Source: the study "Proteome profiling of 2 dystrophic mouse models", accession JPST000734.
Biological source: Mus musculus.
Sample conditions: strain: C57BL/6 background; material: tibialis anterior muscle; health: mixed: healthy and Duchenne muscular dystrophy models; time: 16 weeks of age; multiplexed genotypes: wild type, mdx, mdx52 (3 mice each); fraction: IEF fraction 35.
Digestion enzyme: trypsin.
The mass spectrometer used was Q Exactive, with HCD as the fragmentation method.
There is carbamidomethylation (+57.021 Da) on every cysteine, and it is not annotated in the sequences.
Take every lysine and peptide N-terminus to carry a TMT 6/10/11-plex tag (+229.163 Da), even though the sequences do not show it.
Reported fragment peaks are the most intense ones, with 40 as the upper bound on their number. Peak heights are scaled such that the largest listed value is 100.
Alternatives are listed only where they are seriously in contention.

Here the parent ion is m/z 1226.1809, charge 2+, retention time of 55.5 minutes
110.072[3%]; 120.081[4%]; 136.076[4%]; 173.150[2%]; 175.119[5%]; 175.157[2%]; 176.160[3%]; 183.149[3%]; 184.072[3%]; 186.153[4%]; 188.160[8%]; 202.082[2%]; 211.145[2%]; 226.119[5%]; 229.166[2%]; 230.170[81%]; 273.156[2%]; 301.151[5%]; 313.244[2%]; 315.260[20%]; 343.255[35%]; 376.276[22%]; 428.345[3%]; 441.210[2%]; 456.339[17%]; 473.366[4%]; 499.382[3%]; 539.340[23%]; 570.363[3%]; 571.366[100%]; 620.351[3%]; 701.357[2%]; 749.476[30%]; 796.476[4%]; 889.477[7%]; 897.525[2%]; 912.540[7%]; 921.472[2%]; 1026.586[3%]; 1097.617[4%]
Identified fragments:
y1: 376.276
y2: 539.340
y4: 749.476
y5: 912.540
y6: 1026.586
y7: 1097.617
b1: 343.255
b2: 456.339
b3: 571.366
b5: 796.476
b6: 897.525
a1: 315.260
a2: 428.345
int(PI-CO): 183.149
int(PI): 211.145
int(PQ): 226.119
int(PQTN): 441.210
immonium Y: 136.076
whole tag: 230.170
Assignment: LLDPQTNTEIANYPIYK, 99%
Calculated mass: 2450.3463 Da | Error: +0.4 ppm | Bonds covered: 11 of 16 | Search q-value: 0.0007 | Protein match: Rab GTPase-activating protein 1 (Rabgap1, A2AWA9) | Position in protein: 193-209 | Neutral mass: 2450.347 Da | Order taken from the database: P4-Q5, N7-I10, P14-I15